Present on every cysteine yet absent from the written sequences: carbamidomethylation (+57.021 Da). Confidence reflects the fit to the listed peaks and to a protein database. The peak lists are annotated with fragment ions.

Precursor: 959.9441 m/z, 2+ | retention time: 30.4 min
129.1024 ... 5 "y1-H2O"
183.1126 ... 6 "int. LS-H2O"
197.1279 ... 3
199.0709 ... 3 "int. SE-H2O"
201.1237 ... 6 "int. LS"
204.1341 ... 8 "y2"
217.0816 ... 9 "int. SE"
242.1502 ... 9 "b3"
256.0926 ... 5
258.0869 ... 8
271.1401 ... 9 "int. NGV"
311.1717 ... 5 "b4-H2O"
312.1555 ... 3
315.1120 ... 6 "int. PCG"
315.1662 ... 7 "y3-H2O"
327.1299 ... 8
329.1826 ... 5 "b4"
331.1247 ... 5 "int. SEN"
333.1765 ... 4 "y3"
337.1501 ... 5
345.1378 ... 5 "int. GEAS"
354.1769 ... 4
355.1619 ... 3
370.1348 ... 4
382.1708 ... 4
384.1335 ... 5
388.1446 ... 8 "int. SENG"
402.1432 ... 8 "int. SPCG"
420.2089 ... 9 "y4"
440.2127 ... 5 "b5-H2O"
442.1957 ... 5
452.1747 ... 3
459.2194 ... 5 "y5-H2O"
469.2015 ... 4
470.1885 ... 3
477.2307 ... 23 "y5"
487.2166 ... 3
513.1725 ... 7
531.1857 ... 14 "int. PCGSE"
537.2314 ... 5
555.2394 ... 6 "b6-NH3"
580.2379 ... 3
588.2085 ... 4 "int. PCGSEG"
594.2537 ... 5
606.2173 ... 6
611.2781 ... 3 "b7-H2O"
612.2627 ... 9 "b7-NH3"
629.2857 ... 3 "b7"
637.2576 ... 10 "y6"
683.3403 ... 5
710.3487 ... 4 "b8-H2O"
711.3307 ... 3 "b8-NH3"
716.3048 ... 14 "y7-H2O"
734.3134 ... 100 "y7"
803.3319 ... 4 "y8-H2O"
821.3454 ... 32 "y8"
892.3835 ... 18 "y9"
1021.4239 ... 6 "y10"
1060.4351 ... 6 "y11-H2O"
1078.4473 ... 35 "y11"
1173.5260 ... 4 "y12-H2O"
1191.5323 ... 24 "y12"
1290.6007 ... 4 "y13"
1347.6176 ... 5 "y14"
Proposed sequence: GALSENGVIGEASPCGSEGK (very high, 99%)
Modified residues: only the fixed ones
Chemical formula: C77H127N23O32S
Calculated monoisotopic mass: 1917.8738 Da
Error: -0.1 ppm
Intensity explained: 82%

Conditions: The sample: run type: standard. MS/MS fragmentation: HCD. No biological sample was used; the peptides were synthesised.